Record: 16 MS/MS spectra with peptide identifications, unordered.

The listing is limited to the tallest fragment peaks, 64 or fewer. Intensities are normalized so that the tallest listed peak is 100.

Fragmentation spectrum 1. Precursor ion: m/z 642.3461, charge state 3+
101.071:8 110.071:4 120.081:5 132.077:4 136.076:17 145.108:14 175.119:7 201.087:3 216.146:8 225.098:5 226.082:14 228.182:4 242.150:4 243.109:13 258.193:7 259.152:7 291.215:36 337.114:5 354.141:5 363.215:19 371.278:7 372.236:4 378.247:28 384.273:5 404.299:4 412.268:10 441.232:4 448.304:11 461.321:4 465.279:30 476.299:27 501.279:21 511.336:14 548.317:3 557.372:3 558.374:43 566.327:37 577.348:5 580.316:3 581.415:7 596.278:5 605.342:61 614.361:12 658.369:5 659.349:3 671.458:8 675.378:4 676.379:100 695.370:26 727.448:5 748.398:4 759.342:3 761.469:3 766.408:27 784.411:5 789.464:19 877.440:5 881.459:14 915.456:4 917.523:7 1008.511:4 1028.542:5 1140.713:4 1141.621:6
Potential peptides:
1. (+144.10)-AFLEALQNQAETSSK(+144.10)	confident
Precursor error: +1.0 ppm
Bond coverage: 13 of 14
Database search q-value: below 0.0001
Neutral mass: 1924.016 Da
Marked peaks: b(5) = 676.379, b(4) = 605.342, y(4) = 566.327, y(1) = 291.215, y(3) = 465.279, y(2) = 378.247, y(6) = 766.408, b(3) = 476.299, y(5) = 695.370, b(6) = 789.464, b(2) = 363.215, tag ion = 145.108, int. QN = 243.109, a(3) = 448.304, imm. Q = 101.071, b(1) = 216.146, b(7) = 917.523, b(9)-H2O = 1141.621, b(5)-H2O = 658.369, y(7)-NH3 = 877.440, imm. F = 120.081, a(4) = 577.348, y(8) = 1008.511, int. LQ = 242.150, y(6)-H2O = 748.398, a(6) = 761.469, y(4)-H2O = 548.317, int. EA = 201.087

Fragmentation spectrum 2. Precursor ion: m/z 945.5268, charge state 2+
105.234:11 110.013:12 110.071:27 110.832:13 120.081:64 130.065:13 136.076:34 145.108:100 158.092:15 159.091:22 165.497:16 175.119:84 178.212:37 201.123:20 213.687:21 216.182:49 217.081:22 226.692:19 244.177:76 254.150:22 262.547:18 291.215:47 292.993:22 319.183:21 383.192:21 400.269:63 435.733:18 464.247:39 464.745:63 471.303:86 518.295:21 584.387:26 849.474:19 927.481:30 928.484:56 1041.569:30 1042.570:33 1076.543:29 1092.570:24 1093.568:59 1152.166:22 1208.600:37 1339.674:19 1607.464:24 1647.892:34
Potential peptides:
1. (+144.10)-VVGALVDQGIFEELTR	fairly confident
Precursor error: +0.5 ppm
Bond coverage: 7 of 15
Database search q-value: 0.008
Neutral mass: 1889.039 Da
Marked peaks: tag ion = 145.108, b(4) = 471.303, y(1) = 175.119, b(1) = 244.177, imm. F = 120.081, b(3) = 400.269, a(1) = 216.182, b(5) = 584.387, y(9) = 1092.570, y(4) = 518.295, y(1)-NH3 = 158.092

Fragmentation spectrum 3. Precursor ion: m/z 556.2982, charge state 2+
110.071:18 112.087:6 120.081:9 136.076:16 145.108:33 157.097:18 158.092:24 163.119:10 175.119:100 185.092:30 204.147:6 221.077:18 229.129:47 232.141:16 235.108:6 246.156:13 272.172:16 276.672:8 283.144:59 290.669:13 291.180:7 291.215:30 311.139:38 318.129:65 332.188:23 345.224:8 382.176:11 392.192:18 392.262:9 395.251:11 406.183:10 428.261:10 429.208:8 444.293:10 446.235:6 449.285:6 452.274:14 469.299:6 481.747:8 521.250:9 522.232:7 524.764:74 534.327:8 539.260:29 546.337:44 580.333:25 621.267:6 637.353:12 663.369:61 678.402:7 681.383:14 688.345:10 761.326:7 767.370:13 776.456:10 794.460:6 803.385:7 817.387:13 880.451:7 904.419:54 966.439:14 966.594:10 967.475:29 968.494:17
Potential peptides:
1. (+144.10)-SISYAPSSR	confident
Precursor error: +2.4 ppm
Bond coverage: 4 of 8
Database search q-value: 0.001
Neutral mass: 1110.582 Da
Marked peaks: y(1) = 175.119, tag ion = 145.108, y(1)-NH3 = 158.092, imm. Y = 136.076, b(1) = 232.141, y(7) = 767.370, y(4)-NH3 = 429.208, b(2) = 345.224, y(8) = 880.451, imm. R-NH3 = 112.087, y(4) = 446.235, a(1) = 204.147

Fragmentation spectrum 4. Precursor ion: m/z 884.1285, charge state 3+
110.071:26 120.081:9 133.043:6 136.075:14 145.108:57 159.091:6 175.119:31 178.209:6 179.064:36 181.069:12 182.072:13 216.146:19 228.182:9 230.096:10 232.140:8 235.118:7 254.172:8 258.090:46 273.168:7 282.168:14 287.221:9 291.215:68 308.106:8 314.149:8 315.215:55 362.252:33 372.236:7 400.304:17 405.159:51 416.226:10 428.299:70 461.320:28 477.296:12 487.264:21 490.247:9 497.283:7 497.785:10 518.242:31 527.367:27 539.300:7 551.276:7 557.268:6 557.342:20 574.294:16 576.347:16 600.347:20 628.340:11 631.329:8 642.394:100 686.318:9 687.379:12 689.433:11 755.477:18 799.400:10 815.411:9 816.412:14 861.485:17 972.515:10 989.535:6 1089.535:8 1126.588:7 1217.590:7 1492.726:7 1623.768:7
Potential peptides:
1. (+144.10)-HPC(+57.02)FIIAEIGQNHQGDIDVAK(+144.10)	confident
Precursor error: +2.3 ppm
Bond coverage: 11 of 20
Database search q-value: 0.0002
Neutral mass: 2649.364 Da
Marked peaks: y(1) = 291.215, tag ion = 145.108, int. PC(+57.02)F = 405.159, y(2) = 362.252, int. PC(+57.02)FI = 518.242, y(3) = 461.320, imm. H = 110.071, y(7) = 861.485, y(4) = 576.347, b(1) = 282.168, y(5) = 689.433, b(5) = 799.400, y(8)-NH3 = 972.515, imm. F = 120.081, b(4) = 686.318, int. PC(+57.02)FII = 631.329, a(1) = 254.172, y(9) = 1126.588, y(8) = 989.535, imm. C(cam) = 133.043

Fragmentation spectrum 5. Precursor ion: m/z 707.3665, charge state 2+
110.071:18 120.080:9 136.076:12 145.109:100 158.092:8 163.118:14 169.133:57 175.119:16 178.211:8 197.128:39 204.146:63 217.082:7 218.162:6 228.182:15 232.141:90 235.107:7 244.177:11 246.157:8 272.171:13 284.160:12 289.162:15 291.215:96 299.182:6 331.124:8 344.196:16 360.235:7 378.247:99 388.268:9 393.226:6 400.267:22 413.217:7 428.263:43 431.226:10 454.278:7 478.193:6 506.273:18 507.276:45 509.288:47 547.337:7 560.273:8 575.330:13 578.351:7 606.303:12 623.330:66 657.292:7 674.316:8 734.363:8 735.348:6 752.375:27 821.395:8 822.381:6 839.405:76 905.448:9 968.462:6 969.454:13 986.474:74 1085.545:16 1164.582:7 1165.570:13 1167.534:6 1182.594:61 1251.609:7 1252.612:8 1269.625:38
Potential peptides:
1. (+144.10)-SPVFSENMSK(+144.10)	confident
Precursor error: -2.0 ppm
Bond coverage: 9 of 9
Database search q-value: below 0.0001
Neutral mass: 1412.718 Da
Marked peaks: tag ion = 145.109, y(2) = 378.247, y(1) = 291.215, b(1) = 232.141, y(6) = 839.405, y(7) = 986.474, y(4) = 623.330, a(1) = 204.146, y(9) = 1182.594, int. PV-CO = 169.133, y(3) = 509.288, b(3) = 428.263, int. PV = 197.128, y(5) = 752.375, a(3) = 400.267, int. PVF = 344.196, y(8) = 1085.545, y(9)-NH3 = 1165.570, y(7)-NH3 = 969.454, b(4) = 575.330, y(4)-NH3 = 606.303, int. PVFS = 431.226, imm. F = 120.080, b(7) = 905.448, int. PVFSE = 560.273, y(5)-H2O = 734.363, y(6)-H2O = 821.395, int. SEN = 331.124, int. PVFSEN = 674.316, int. SE = 217.082, int. FS = 235.107, y(2)-H2O = 360.235, a(4) = 547.337, y(9)-H2O = 1164.582, y(5)-NH3 = 735.348, y(6)-NH3 = 822.381, int. FSEN = 478.193, y(7)-H2O = 968.462

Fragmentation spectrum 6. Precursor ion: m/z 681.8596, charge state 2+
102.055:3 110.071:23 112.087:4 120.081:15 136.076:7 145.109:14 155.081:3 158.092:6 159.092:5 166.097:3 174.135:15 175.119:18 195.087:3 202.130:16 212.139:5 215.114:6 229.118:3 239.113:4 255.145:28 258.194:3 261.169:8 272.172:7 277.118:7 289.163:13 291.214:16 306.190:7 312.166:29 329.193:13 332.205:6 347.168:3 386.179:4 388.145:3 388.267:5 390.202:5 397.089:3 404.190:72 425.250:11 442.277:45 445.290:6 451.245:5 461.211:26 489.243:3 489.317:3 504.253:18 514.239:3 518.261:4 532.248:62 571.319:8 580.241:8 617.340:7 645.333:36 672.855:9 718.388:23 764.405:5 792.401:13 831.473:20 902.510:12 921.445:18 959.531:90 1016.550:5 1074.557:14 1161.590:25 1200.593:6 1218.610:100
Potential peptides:
1. (+144.10)-GSDGAIFELGPR	confident
Precursor error: -1.1 ppm
Bond coverage: 11 of 11
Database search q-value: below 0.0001
Neutral mass: 1361.705 Da
Marked peaks: y(9) = 959.531, b(3) = 404.190, b(5) = 532.248, y(4) = 442.277, b(6) = 645.333, y(3)-NH3 = 312.166, y(2)-NH3 = 255.145, b(4) = 461.211, y(11) = 1161.590, y(6) = 718.388, y(7) = 831.473, b(8) = 921.445, a(5) = 504.253, y(1) = 175.119, b(1) = 202.130, imm. F = 120.081, a(1) = 174.135, tag ion = 145.109, y(10) = 1074.557, y(3) = 329.193, b(2) = 289.163, b(7) = 792.401, y(8) = 902.510, y(4)-NH3 = 425.250, parent-H2O 2+ = 672.855, y(5) = 571.319, a(2) = 261.169, y(2) = 272.172, a(6) = 617.340, int. FE = 277.118, y(1)-NH3 = 158.092, int. IFE = 390.202, a(7) = 764.405, b(3)-H2O = 386.179, imm. R-NH3 = 112.087, b(5)-H2O = 514.239, imm. E = 102.055, int. GP = 155.081

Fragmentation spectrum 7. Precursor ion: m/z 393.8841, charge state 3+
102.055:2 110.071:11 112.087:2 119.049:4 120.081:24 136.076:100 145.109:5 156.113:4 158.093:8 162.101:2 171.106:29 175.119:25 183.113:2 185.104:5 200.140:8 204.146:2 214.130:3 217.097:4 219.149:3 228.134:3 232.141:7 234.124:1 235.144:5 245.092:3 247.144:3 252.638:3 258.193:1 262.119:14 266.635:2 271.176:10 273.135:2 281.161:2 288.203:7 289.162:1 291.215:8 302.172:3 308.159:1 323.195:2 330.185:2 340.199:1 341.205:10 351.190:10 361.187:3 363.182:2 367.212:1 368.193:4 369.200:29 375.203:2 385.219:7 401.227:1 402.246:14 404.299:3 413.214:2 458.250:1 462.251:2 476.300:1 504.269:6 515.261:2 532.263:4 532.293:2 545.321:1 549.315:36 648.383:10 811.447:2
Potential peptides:
1. (+144.10)-SHYVFNLR	confident
Precursor error: -1.1 ppm
Bond coverage: 7 of 7
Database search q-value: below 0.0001
Neutral mass: 1178.630 Da
Marked peaks: imm. Y = 136.076, y(4) = 549.315, b(2) = 369.200, y(1) = 175.119, imm. F = 120.081, int. FN = 262.119, y(3) = 402.246, imm. H = 110.071, b(2)-H2O = 351.190, y(5) = 648.383, y(2)-NH3 = 271.176, a(2) = 341.205, int. NL-CO = 200.140, y(1)-NH3 = 158.093, y(3)-NH3 = 385.219, y(2) = 288.203, b(1) = 232.141, a(3) = 504.269, b(2) 2+ = 185.104, tag ion = 145.109, b(3) = 532.263, int. NL = 228.134, int. VF-CO = 219.149, int. VF = 247.144, int. VFN = 361.187, a(1) = 204.146, imm. R-NH3 = 112.087, y(4)-NH3 = 532.293, b(3) 2+ = 266.635, int. FNL = 375.203, y(6) = 811.447, int. FN-CO = 234.124

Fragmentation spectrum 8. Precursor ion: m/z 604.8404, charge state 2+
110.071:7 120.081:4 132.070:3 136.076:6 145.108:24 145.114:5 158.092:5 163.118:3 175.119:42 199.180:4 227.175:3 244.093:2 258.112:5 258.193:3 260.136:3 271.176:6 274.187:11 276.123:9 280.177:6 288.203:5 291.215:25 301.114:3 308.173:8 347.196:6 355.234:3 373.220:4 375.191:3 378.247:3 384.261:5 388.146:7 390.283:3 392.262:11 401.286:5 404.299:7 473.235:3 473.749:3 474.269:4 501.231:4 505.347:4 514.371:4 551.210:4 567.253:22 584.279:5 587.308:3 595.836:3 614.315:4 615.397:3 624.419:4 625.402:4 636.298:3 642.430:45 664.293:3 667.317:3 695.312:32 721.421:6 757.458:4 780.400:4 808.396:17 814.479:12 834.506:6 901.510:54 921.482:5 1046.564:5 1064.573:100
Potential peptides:
1. (+144.10)-YSGDQILIR	confident
Precursor error: -1.7 ppm
Bond coverage: 8 of 8
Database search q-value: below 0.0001
Neutral mass: 1207.666 Da
Marked peaks: y(8) = 901.510, y(5) = 642.430, y(1) = 175.119, b(5) = 695.312, tag ion = 145.108, b(4) = 567.253, b(6) = 808.396, y(7) = 814.479, b(1) = 308.173, int. SGDQ = 388.146, y(2)-NH3 = 271.176, imm. Y = 136.076, a(1) = 280.177, b(7) = 921.482, y(1)-NH3 = 158.092, y(3) = 401.286, y(2) = 288.203, y(3)-NH3 = 384.261, y(5)-NH3 = 625.402, int. IL-CO = 199.180, y(4) = 514.371, y(6) = 757.458, a(6) = 780.400, parent-H2O 2+ = 595.836, int. IL = 227.175, a(5) = 667.317, int. GDQ = 301.114, int. QIL = 355.234, int. DQ = 244.093

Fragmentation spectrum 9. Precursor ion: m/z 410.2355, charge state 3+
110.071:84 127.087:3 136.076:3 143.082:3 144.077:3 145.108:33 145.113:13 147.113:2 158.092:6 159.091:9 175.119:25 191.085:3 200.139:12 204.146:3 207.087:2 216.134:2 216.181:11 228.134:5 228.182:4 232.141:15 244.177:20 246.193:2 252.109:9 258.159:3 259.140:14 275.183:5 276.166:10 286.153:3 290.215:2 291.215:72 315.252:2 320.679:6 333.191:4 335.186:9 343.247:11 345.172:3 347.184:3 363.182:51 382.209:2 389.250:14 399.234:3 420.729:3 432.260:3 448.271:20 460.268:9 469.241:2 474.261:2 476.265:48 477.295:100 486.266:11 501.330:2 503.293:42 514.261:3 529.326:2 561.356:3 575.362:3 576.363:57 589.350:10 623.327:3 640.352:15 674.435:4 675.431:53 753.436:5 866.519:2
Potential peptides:
1. (+144.10)-SMILHNITR	confident
Precursor error: -2.7 ppm
Bond coverage: 8 of 8
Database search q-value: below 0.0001
Neutral mass: 1227.685 Da
Marked peaks: imm. H = 110.071, b(2) = 363.182, b(3) = 476.265, y(4) = 503.293, tag ion = 145.108, y(1) = 175.119, a(3) = 448.271, y(5) = 640.352, b(1) = 232.141, y(3) = 389.250, y(2)-NH3 = 259.140, int. NI-CO = 200.139, y(4)-NH3 = 486.266, b(4) = 589.350, y(2) = 276.166, int. HN = 252.109, a(2) = 335.186, y(5) 2+ = 320.679, y(1)-NH3 = 158.092, int. NI = 228.134, y(6) = 753.436, y(8) 3+ = 333.191, y(5)-NH3 = 623.327, a(4) = 561.356, b(2)-H2O = 345.172, y(2)-H2O = 258.159, a(1) = 204.146, b(6) 2+ = 420.729, y(7) = 866.519

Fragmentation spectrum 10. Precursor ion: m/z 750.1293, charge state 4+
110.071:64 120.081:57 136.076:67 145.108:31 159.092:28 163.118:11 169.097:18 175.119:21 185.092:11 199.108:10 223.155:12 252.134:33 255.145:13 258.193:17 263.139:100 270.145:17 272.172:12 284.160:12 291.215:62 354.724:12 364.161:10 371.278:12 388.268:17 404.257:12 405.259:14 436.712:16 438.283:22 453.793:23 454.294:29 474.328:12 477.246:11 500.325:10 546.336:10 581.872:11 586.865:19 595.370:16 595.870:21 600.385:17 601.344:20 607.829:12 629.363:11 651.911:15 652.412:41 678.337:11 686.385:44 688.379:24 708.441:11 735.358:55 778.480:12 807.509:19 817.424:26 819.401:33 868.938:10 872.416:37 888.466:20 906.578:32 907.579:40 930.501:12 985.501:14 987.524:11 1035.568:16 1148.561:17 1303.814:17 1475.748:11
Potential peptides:
1. (+144.10)-ILEEGMAASPEHIDVIYLHGYGWPR	confident
Precursor error: -3.2 ppm
Bond coverage: 17 of 24
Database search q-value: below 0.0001
Neutral mass: 2996.488 Da
Marked peaks: imm. Y = 136.076, imm. H = 110.071, y(6) = 735.358, b(5) = 686.385, y(7) = 872.416, b(14) 2+ = 819.401, tag ion = 145.108, imm. W = 159.092, b(6) = 817.424, y(1) = 175.119, b(7) = 888.466, y(9) = 1148.561, b(1) = 258.193, y(7) 2+ = 436.712, y(8) = 985.501, y(2)-NH3 = 255.145, b(2) = 371.278, y(2) = 272.172, y(12) = 1475.748, b(4) = 629.363, int. PEHI = 477.246, y(5) = 678.337, b(3) = 500.325, b(15) 2+ = 868.938, int. PEH = 364.161

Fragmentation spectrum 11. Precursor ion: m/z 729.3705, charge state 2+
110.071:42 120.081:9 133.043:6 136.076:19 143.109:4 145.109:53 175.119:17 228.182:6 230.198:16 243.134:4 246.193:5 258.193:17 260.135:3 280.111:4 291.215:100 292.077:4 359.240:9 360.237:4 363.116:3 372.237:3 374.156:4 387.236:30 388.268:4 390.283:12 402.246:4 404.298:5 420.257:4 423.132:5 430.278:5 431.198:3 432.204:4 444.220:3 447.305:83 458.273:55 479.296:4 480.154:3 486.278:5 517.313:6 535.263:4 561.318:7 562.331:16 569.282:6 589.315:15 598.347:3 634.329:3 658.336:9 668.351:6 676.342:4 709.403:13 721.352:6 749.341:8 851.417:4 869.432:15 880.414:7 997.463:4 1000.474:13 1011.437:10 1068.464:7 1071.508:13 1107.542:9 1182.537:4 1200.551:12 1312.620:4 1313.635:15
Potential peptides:
1. (+144.10)-LEAMC(+57.02)FDGVK(+144.10)	confident
Precursor error: -2.3 ppm
Bond coverage: 9 of 9
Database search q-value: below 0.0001
Neutral mass: 1456.726 Da
Marked peaks: y(1) = 291.215, y(3) = 447.305, b(3) = 458.273, tag ion = 145.109, b(2) = 387.236, b(1) = 258.193, y(4) = 562.331, a(1) = 230.198, y(6) = 869.432, b(4) = 589.315, y(8) = 1071.508, y(5) = 709.403, y(7) = 1000.474, y(2) = 390.283, y(9) = 1200.551, b(7) = 1011.437, a(2) = 359.240, imm. F = 120.081, b(5) = 749.341, a(4) = 561.318, b(8) = 1068.464, imm. C(cam) = 133.043, a(5) = 721.352, a(3) = 430.278, int. C(+57.02)FD = 423.132, y(9)-H2O = 1182.537, int. MC(+57.02) = 292.077, y(6)-H2O = 851.417, int. C(+57.02)FDG = 480.154, int. AMC(+57.02) = 363.116

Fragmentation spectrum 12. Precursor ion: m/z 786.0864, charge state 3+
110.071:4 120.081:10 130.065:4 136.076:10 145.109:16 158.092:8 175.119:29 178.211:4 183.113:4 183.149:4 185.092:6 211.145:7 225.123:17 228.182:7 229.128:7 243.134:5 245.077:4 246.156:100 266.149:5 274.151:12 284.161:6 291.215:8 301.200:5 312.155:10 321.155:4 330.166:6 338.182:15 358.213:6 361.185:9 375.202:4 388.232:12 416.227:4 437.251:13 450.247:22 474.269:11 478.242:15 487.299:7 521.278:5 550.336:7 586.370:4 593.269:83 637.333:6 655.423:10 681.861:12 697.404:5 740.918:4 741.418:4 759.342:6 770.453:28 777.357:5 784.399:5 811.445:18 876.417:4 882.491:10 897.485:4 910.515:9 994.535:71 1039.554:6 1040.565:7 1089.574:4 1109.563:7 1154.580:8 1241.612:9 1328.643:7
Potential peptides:
1. (+144.10)-EGFDPSVVK(+144.10)DPLFYLDAR	confident
Precursor error: +0.8 ppm
Bond coverage: 14 of 17
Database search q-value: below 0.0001
Neutral mass: 2355.237 Da
Marked peaks: y(2) = 246.156, b(4) = 593.269, y(8) = 994.535, y(1) = 175.119, int. PSVVK(+144.10)D = 770.453, a(3) = 450.247, tag ion = 145.109, b(3) = 478.242, b(10) 2+ = 681.861, int. K(+144.10)D = 388.232, b(1) = 274.151, y(4) = 474.269, imm. Y = 136.076, imm. F = 120.081, int. PSVVK(+144.10) = 655.423, y(14) 2+ = 882.491, y(3) = 361.185, y(1)-NH3 = 158.092, y(9) = 1109.563, int. PL = 211.145, y(2)-NH3 = 229.128, int. VK(+144.10)D = 487.299, int. PLF = 358.213, y(5) = 637.333, int. PS = 185.092, int. PSV = 284.161, b(6)-H2O = 759.342, y(6) = 784.399, int. PSV-H2O = 266.149, b(6) = 777.357, int. PLFY = 521.278, b(7) = 876.417, int. PL-CO = 183.149, y(7) = 897.485, int. VVK(+144.10)D = 586.370, y(11) 2+ isotope = 741.418, y(11) 2+ = 740.918

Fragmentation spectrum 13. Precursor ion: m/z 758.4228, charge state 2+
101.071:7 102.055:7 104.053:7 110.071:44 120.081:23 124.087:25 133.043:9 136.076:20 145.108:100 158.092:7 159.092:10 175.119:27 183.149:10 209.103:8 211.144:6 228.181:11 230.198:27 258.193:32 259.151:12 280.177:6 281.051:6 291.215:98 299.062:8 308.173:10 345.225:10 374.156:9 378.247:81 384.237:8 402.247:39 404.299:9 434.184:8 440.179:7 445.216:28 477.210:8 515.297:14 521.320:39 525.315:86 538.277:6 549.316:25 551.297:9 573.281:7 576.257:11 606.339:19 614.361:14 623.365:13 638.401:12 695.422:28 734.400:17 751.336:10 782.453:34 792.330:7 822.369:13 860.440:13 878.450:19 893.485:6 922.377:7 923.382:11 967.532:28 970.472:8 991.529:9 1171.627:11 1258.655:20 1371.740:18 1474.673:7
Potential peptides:
1. (+144.10)-LSGFGQSGIFSK(+144.10)	confident
Precursor error: -1.7 ppm
Bond coverage: 11 of 11
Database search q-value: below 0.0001
Neutral mass: 1514.831 Da
Marked peaks: tag ion = 145.108, y(1) = 291.215, y(3) = 525.315, y(2) = 378.247, b(3) = 402.247, a(4) = 521.320, y(6) = 782.453, b(1) = 258.193, y(5) = 695.422, y(8) = 967.532, a(1) = 230.198, b(4) = 549.316, imm. F = 120.081, y(11) = 1258.655, b(8) = 878.450, b(5) = 606.339, b(6) = 734.400, b(8)-H2O = 860.440, y(4) = 638.401, y(10) = 1171.627, b(2) = 345.225, b(9) = 991.529, b(3)-H2O = 384.237, imm. Q = 101.071, y(7)-NH3 = 893.485

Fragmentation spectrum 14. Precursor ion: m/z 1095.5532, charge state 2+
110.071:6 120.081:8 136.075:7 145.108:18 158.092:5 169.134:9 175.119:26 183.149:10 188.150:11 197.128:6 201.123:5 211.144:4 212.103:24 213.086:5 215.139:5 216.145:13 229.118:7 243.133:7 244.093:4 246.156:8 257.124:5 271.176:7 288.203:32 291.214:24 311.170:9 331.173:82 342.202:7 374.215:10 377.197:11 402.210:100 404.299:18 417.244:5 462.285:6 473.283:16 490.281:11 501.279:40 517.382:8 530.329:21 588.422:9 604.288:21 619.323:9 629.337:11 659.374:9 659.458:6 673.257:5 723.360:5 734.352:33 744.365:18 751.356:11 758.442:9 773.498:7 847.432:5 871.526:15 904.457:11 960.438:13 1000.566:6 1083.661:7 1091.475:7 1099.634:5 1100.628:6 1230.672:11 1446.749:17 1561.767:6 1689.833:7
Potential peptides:
1. (+144.10)-ADAVQDSEMVELVELEIR	confident
Precursor error: -4.1 ppm
Bond coverage: 16 of 17
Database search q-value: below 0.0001
Neutral mass: 2189.092 Da
Marked peaks: b(3) = 402.210, b(2) = 331.173, b(4) = 501.279, y(2) = 288.203, y(1) = 175.119, y(4) = 530.329, b(6) = 744.365, tag ion = 145.108, y(12) = 1446.749, a(4) = 473.283, y(7) = 871.526, b(8) = 960.438, b(1) = 216.145, a(1) = 188.150, b(5) = 629.337, y(10) = 1230.672, a(3) = 374.215, y(5) = 659.374, y(6) = 758.442, int. VE = 229.118, b(9) = 1091.475, int. EL = 243.133, int. VEL = 342.202, y(14) = 1689.833, y(2)-NH3 = 271.176, y(8) = 1000.566, y(13) = 1561.767, y(9) isotope = 1100.628, y(3) = 417.244, y(1)-NH3 = 158.092, y(9) = 1099.634, int. VE-CO = 201.123, int. EL-CO = 215.139, int. QD = 244.093

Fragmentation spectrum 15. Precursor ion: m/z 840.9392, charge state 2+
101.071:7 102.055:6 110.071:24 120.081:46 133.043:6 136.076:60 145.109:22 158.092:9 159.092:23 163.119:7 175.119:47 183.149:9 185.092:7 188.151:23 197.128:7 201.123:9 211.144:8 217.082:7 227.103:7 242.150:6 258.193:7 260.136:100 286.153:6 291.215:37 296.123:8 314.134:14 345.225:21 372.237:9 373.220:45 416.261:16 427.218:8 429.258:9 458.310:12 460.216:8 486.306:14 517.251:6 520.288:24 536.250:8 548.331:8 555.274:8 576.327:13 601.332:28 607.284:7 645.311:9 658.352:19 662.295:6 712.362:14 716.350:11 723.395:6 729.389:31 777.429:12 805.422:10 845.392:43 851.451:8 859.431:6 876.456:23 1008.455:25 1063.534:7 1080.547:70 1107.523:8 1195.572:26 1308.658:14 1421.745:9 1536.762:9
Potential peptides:
1. (+144.10)-DILDGFFPSELQR	confident
Precursor error: -0.1 ppm
Bond coverage: 9 of 12
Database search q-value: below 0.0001
Neutral mass: 1679.864 Da
Marked peaks: b(1) = 260.136, y(9) = 1080.547, y(1) = 175.119, imm. F = 120.081, b(2) = 373.220, y(6) = 729.389, b(4) = 601.332, y(10) = 1195.572, y(7) = 876.456, tag ion = 145.109, a(2) = 345.225, b(5) = 658.352, y(3) = 416.261, b(3) = 486.306, y(11) = 1308.658, y(6)-NH3 = 712.362, int. PSE = 314.134, a(6) = 777.429, a(3) = 458.310, b(6) = 805.422, y(1)-NH3 = 158.092, y(12) = 1421.745, int. PSEL = 427.218, int. PSE-H2O = 296.123, int. PSELQ = 555.274, int. PS = 185.092, imm. Q = 101.071, int. SE = 217.082, int. LQ = 242.150, y(7)-NH3 = 859.431, imm. E = 102.055, y(2)-NH3 = 286.153

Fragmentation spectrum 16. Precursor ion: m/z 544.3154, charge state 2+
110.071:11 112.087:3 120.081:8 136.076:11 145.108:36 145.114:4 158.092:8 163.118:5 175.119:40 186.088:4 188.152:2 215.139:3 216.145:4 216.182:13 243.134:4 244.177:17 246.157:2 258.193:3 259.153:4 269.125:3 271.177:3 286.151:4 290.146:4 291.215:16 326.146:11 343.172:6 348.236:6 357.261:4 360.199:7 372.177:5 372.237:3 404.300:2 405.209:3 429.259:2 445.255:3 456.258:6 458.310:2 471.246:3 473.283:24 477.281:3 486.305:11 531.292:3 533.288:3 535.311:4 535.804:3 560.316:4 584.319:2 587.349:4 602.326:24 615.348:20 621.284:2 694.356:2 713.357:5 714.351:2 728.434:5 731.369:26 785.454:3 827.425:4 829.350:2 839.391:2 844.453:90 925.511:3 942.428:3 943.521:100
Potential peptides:
1. (+144.10)-VLEELGQR	confident
Precursor error: +0.7 ppm
Bond coverage: 7 of 7
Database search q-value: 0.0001
Neutral mass: 1086.616 Da
Marked peaks: y(7) = 844.453, y(1) = 175.119, tag ion = 145.108, y(6) = 731.369, y(5) = 602.326, y(4) = 473.283, b(4) = 615.348, b(1) = 244.177, a(1) = 216.182, b(3) = 486.305, y(1)-NH3 = 158.092, y(3) = 360.199, y(3)-NH3 = 343.172, y(4)-NH3 = 456.258, b(5) = 728.434, int. LEE = 372.177, y(6)-H2O = 713.357, y(2)-NH3 = 286.151, parent-H2O 2+ = 535.311, int. GQ = 186.088, b(2) = 357.261, int. LE = 243.134, y(7)-NH3 = 827.425, a(4) = 587.349, b(6) = 785.454, int. LE-CO = 215.139, parent-NH3 2+ = 535.804, imm. R-NH3 = 112.087, y(5)-H2O = 584.319, a(3) = 458.310

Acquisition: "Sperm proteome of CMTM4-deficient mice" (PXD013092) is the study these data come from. The sample originates from Mus musculus. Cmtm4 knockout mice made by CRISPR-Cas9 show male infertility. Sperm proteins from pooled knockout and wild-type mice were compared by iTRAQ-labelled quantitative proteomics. The sample: material: sperm; itraq mix: Cmtm4 knockout and wild type. The peptides result from digestion with trypsin. Acquisition instrument: Q Exactive.